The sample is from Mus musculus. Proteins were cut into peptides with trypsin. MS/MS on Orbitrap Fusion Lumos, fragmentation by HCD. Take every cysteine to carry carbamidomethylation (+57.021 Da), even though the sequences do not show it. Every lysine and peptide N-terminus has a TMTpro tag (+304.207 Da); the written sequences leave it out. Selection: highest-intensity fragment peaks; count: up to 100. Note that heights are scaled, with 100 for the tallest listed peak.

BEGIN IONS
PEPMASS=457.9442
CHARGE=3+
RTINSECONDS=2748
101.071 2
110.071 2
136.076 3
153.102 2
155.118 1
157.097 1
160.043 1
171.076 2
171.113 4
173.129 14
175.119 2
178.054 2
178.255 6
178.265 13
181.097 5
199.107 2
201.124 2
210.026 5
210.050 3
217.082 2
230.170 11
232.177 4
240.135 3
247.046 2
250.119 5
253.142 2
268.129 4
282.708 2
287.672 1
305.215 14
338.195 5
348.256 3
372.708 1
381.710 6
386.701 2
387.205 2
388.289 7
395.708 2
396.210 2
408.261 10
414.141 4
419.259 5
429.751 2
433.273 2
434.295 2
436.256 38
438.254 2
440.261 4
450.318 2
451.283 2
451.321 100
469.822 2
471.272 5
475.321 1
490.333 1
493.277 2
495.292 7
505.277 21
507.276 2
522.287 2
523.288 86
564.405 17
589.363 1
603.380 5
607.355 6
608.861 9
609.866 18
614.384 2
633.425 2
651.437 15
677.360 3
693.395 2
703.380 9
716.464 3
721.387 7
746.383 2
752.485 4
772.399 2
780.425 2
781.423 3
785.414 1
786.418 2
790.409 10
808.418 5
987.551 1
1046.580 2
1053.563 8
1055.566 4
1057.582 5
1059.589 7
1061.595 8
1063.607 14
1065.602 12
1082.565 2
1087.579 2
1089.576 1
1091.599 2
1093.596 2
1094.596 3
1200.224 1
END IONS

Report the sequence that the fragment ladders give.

The precursor at m/z 457.9442, charge 3+, has a neutral mass of 1370.811 Da.

Reading the y ions from the C-terminus, with water plus a proton (19.018) as the start:
y1 451.321: +432.303 = K(+304.21)
y2 564.405: +113.084 = L/I
y3 651.437: +87.032 = S
y4 752.485: +101.048 = T
Intact peptide (MH+) less the final y ion: 619.33 = possibly E + W, after taking off the terminal +304.21

b-ion series, N-terminus onward, starting at 1.007 (a proton):
b1 436.256: +435.249 = M with the terminal +304.21
b2 523.288: +87.032 = S
b4 721.387: +198.099 = possibly P + T
b5 808.418: +87.031 = S
What remains between the final b ion and the whole peptide (MH+, less water)? 545.39 = possibly K(+304.21) + L/I

b 523.288 plus y 752.485 differs from the neutral mass plus two protons by 97.05 = P

Assigned peptide MSPTSLK, theoretical mass 1370.809 Da. The masses do not tell L from I, so that choice is not read from the ladders.

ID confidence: very high, 99%
Annotated peaks: 171.11 = int(PT-CO), 173.13 = int(SL-CO), 181.10 = int(PT-H2O), 199.11 = int(PT), 201.12 = int(SL), 282.71 = y2 2+, 305.22 = whole tag, 408.26 = a1, 434.30 = y1-NH3, 436.26 = b1, 451.32 = y1, 495.29 = a2, 505.28 = b2-H2O, 523.29 = b2, 564.41 = y2, 633.43 = y3-H2O, 651.44 = y3, 693.40 = a4, 703.38 = b4-H2O, 721.39 = b4, 752.49 = y4, 780.43 = a5, 790.41 = b5-H2O, 808.42 = b5